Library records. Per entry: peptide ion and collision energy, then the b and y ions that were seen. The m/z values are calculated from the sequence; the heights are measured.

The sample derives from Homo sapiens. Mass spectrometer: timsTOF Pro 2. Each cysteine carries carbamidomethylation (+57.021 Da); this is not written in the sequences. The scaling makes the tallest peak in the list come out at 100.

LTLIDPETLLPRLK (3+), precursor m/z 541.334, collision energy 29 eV
215.139 10 b2
260.197 21 y2
313.721 5 y5^2
328.223 25 b3
441.307 19 b4
485.308 29 y8^2
513.351 56 y4
533.835 100 y9^2
556.334 17 b5
591.348 48 y10^2
626.435 17 y5
647.890 52 y11^2
653.387 20 b6
704.432 44 y12^2
739.519 24 y6
754.956 55 y13^2
782.429 4 b7
840.567 50 y7
883.477 15 b8
969.609 11 y8
996.561 31 b9
1066.662 34 y9
1181.689 11 y10
1294.773 5 y11

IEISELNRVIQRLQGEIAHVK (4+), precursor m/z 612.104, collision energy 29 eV
243.134 59 b2
246.181 38 y2
383.240 48 y3
443.250 26 b4
478.264 100 b8^2
572.293 41 b5
639.867 74 y11^2
696.410 49 y12^2
753.425 43 y7
799.420 35 b7
940.023 12 b16^2
1045.595 56 y18^2

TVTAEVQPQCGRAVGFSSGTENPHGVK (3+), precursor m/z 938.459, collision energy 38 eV
502.251 72 b5
601.319 27 b6
699.843 73 b13^2
729.378 25 b7
826.430 25 b8
851.422 52 b16^2
938.455 100 b18^2
938.469 57 y9
1107.029 55 y21^2
1221.085 56 y23^2
1307.127 67 y25^2
1316.623 29 y13

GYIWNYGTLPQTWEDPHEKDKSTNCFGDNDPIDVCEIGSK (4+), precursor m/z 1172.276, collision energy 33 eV
520.255 82 b4
559.282 94 y10^2
797.362 9 b6
955.431 85 b8
1068.515 100 b9
1216.053 97 b20^2

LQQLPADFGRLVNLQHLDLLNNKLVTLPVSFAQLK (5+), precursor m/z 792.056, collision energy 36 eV
242.150 12 b2
370.208 25 b3
388.255 11 y3
445.261 16 y8^2
459.293 8 y4
483.293 18 b4
501.803 15 y9^2
580.345 10 b5
606.361 15 y5
693.393 15 y6
766.409 6 b7
779.472 19 y14^2
792.461 32 y7
889.514 100 y8
893.035 22 y16^2
913.478 17 b8
949.577 10 y17^2
1002.598 11 y9
1007.091 23 y18^2
1063.633 17 y19^2
1103.646 7 y10
1196.192 16 y21^2
1200.163 7 b21^2
1202.714 17 y11
1309.755 11 y23^2
1315.798 4 y12

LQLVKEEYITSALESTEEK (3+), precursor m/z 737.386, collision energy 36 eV
242.150 65 b2
355.234 66 b3
453.724 87 y8^2
454.302 43 b4
497.240 66 y9^2
558.819 76 b9^2
593.278 40 y5
609.342 84 b10^2
652.858 7 b11^2
722.320 42 y6
750.359 48 y13^2
835.404 100 y7
840.483 27 b7
906.441 5 y8
985.004 42 y17^2
993.474 38 y9
1003.546 30 b8
1049.034 59 y18^2
1094.521 51 y10
1116.630 35 b9

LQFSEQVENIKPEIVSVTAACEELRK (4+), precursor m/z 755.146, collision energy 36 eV
242.150 69 b2
303.214 66 y2
389.218 100 b3
453.229 83 y7^2
488.748 65 y8^2
539.271 84 y9^2
545.341 47 y4
588.806 68 y10^2
632.322 71 y11^2
674.383 33 y5
681.856 37 y12^2
733.352 33 b6
828.436 47 b14^2
834.414 23 y6
851.446 57 y15^2
905.451 42 y7
915.493 32 y16^2
921.486 71 b16^2
971.020 34 b17^2
976.488 44 y8
1021.544 33 b18^2
1075.505 30 b9
1077.536 51 y9
1093.578 63 y19^2
1143.112 55 y20^2
1176.604 27 y10
1188.589 30 b10
1263.636 36 y11
1316.684 38 b11
1362.705 6 y12

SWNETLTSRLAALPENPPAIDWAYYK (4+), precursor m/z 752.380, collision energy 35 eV
274.119 54 b2
388.162 46 b3
473.239 34 y3
517.204 58 b4
563.782 44 y9^2
612.308 100 y10^2
630.323 47 b11^2
730.356 32 y5
832.384 19 b7
845.383 37 y6
958.467 19 y7
966.499 25 y17^2
1029.504 40 y8
1075.517 19 b9
1126.557 47 y9
1223.609 34 y10
1330.675 31 b12
1337.652 18 y11

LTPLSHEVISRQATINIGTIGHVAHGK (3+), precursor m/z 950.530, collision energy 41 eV
412.230 56 y4
617.351 67 b11^2
649.367 61 b6
705.379 48 y7
709.399 68 y14^2
778.409 48 b7
877.478 58 b8
966.039 41 b18^2
976.532 52 y10
1016.563 74 b19^2
1036.590 13 y20^2
1170.145 63 b22^2
1213.157 62 y23^2
1219.679 100 b23^2
1318.225 44 y25^2

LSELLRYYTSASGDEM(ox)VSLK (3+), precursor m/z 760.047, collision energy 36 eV
260.197 29 y2
330.166 68 b3
347.229 23 y3
438.253 45 b7^2
443.250 44 b4
446.297 8 y4
491.232 69 y9^2
519.785 67 b8^2
526.750 53 y10^2
570.308 48 b9^2
593.333 48 y5
613.824 57 b10^2
620.790 54 y12^2
649.343 42 b11^2
712.435 46 b6
722.375 50 y6
837.402 35 y7
843.404 22 b15^2
861.904 25 y15^2
875.499 14 b7
894.424 100 y8
916.922 68 b16^2
918.446 49 y16^2
974.988 4 y17^2
981.456 87 y9
1038.562 27 b8
1039.509 13 y18^2
1052.493 25 y10
1083.025 52 y19^2
1139.525 45 y11
1139.609 29 b9
1226.642 22 b10
1240.573 20 y12
1297.679 37 b11
1441.732 14 b13

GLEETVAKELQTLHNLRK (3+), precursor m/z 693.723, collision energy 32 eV
334.204 66 y5^2
414.727 100 b8^2
530.341 47 y4
626.362 51 y10^2
667.400 37 y5
690.410 85 y11^2
725.928 57 y12^2
775.415 80 b14^2
775.462 72 y13^2
780.484 79 y6
825.986 93 y14^2
881.532 52 y7
890.507 63 y15^2
955.029 58 y16^2
967.029 77 b17^2
1009.590 53 y8
1070.573 34 b10
1122.674 55 y9
1251.717 38 y10
1299.679 66 b12
1379.812 42 y11

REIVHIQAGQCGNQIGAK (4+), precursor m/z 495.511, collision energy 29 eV
275.171 60 y3
374.727 49 b6^2
388.255 50 y4
399.235 56 b3
438.756 100 b7^2
474.275 51 b8^2
498.303 54 b4
502.785 50 b9^2
516.314 27 y5
566.815 63 b10^2
630.357 32 y6
635.362 36 b5
687.378 31 y7
748.446 44 b6
847.409 22 y8
876.505 44 b7
947.542 46 b8
1132.622 4 b10

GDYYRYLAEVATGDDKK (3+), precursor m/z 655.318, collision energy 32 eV
390.235 57 y3
562.283 67 y5
566.259 82 b9^2
655.335 100 y12^2
663.331 53 y6
734.368 65 y7
814.918 60 y14^2
818.347 92 b6
833.436 40 y8
896.449 62 y15^2
931.431 53 b7
962.479 90 y9
1002.468 74 b8
1033.516 40 y10
1131.510 20 b9

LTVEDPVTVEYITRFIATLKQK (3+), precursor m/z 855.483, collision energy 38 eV
401.263 45 y7^2
403.266 18 y3
558.277 87 b5
805.967 49 y13^2
855.446 92 b8
855.501 100 y14^2
1004.086 56 y17^2
1061.599 41 y18^2
1126.120 60 y19^2
1145.638 41 b20^2
1175.654 72 y20^2
1246.620 30 b11